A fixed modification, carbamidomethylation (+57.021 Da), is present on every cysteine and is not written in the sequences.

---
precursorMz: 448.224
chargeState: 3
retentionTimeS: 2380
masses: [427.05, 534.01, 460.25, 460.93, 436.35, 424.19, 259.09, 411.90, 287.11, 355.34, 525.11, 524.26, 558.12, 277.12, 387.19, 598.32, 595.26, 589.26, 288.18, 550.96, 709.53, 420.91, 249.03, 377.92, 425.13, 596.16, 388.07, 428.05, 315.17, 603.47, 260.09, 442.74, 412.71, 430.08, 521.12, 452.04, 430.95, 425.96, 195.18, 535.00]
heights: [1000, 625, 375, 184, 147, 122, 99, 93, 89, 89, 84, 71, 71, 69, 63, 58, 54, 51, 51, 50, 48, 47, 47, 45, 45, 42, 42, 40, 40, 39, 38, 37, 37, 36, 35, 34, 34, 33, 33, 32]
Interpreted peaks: 259.09 (b(2)-H2O), 277.12 (b(2)), 355.34 (y(6)²⁺), 387.19 (y(3)), 411.90 (y(7)²⁺), 424.19 (b(3)), 425.13 (b(3) M+1), 460.25 (y(8)²⁺), 521.12 (b(4)), 524.26 (y(4)), 525.11 (y(9)-H2O²⁺ or y(9)-NH3²⁺), 534.01 (y(9)²⁺), 595.26 (y(5)), 598.32 (y(10)²⁺)
Possible sequences:
* M(ox)EFPLNAHFSK(+6) [near certain]
Explained intensity: 45%; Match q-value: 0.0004; Protein: Collagen alpha-3(VI) chain (Col6a3, E9PWQ3); Location: 1279-1289; Organism: Mus musculus; Neutral mass: 1341.650 Da

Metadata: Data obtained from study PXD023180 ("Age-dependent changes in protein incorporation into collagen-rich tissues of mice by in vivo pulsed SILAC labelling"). Species: Mus musculus. The sample: treatment: pulsed SILAC heavy lysine diet. Proteins were digested with trypsin. Fragmentation type: CID. Expect fragment mass errors of up to 0.5 m/z.